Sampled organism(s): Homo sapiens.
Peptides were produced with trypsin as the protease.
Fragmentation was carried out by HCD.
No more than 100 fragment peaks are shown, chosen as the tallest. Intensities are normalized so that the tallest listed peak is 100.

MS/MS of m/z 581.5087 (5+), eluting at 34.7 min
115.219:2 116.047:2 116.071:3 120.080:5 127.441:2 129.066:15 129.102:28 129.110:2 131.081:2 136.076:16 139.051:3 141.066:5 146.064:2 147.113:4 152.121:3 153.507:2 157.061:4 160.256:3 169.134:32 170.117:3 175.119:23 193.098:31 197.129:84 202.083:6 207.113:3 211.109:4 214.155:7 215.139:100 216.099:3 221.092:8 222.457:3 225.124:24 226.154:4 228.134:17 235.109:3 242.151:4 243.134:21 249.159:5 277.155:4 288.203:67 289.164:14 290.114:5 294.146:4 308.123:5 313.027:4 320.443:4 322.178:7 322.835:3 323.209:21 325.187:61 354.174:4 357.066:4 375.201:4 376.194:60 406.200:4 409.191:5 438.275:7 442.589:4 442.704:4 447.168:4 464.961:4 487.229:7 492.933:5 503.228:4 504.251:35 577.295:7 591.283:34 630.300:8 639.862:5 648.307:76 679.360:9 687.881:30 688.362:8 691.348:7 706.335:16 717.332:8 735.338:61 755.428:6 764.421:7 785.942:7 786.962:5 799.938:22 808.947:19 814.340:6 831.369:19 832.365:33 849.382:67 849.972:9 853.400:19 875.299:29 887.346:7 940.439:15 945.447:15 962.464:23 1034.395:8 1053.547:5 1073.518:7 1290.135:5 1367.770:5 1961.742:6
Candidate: ELPPKPLSRPQQSSAPVQLNSGSQSNR isolated at M+1
Conf.: high
Also possible: none
Molecular formula: C122H204N40O42
Calculated mass: 2901.5057 Da
Matched intensity: 64%
Cleavages seen: 11 of 26
Observed mass: 2902.507 Da (M+1 peak)
Interpreted peaks:
175.12 → y1
289.16 → y2
376.19 → y3
504.25 → y4
591.28 → y5
648.31 → y6
735.34 → y7
849.38 → y8
962.46 → y9
243.13 → b2
808.95 → b15++
487.23 → y4-NH3
630.30 → y6-H2O
717.33 → y7-H2O
831.37 → y8-H2O
832.37 → y8-NH3
945.45 → y9-NH3
225.12 → b2-H2O
322.18 → b3-H2O
764.42 → b14-H2O++
799.94 → b15-H2O++
215.14 → a2
169.13 → int PV-CO
197.13 → int PV
202.08 → int NS
214.16 → int QL-CO
216.10 → int QS
226.15 → int PK
228.13 → int VQ
242.15 → int QL
323.21 → int PPK
325.19 → int PVQ
438.28 → int PVQL